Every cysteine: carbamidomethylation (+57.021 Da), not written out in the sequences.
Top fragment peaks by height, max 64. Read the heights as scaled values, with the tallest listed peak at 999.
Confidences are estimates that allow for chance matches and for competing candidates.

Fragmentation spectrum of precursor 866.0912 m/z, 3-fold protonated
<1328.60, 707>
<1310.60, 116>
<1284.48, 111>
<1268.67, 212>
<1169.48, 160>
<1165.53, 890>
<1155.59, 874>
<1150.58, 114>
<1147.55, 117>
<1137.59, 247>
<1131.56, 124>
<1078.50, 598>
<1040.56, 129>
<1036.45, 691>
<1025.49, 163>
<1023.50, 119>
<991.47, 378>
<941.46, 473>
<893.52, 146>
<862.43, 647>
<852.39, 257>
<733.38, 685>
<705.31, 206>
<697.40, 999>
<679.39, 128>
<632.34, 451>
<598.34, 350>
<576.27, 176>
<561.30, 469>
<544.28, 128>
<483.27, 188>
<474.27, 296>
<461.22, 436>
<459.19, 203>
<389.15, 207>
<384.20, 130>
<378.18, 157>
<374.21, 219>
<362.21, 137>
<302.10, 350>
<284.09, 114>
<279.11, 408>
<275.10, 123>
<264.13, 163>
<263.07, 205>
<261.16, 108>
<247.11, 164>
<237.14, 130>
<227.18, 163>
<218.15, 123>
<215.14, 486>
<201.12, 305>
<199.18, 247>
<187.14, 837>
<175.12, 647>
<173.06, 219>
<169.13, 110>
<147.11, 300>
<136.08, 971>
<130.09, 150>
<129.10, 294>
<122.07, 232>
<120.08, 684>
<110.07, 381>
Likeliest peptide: TLFVHVPVM[Oxidation]DIYSSEETASGLER
Conf.: 99%
Formula: C114H178N28O39S | Precursor error: -0.3 ppm | Explained intensity: 64% | Bonds covered: 17 of 22 | Protein match: SFRICE_003489 (SFRICE_003489, A0A2H1VI39) | Location: 174-196 | Protein's organism: Spodoptera frugiperda | Residues the ladder does not order: T1-L2, V4-H5, P7-V8, G20-E22
Assigned peaks: 697.40 (b6) | 136.08 (immonium Y) | 1165.53 (y11) | 1155.59 (b10) | 187.14 (a2) | 1328.60 (y12) | 733.38 (y7) | 120.08 (immonium F) | 175.12 (y1) | 862.43 (y8) | 1078.50 (y10) | 215.14 (b2) | 561.30 (y5) | 632.34 (y6) | 110.07 (immonium H) | 991.47 (y9) | 598.34 (b5) | 474.27 (y4) | 1268.67 (b11) | 263.07 (int M[Oxidation]D) | 459.19 (int PVM[Oxidation]D) | 483.27 (int FVHV) | 893.52 (b8) | 362.21 (b3) | 384.20 (int FVH) | 237.14 (int VH) | 1040.56 (b9) | 679.39 (b6-H2O) | 544.28 (y5-NH3) | 1310.60 (y12-H2O) | 261.16 (int LF)

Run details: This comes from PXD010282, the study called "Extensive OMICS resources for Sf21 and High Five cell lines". Species listed for the study: Spodoptera frugiperda and Trichoplusia ni. Recorded for this sample: strain: Sf21; material: cells; extract: tryptic peptides, high pH reversed-phase prefractionated; method: MaxQuant Andromeda peak list, HCD FTMS. Proteolysis: trypsin. Charge deconvolution was applied to those fragments whose charge was readable.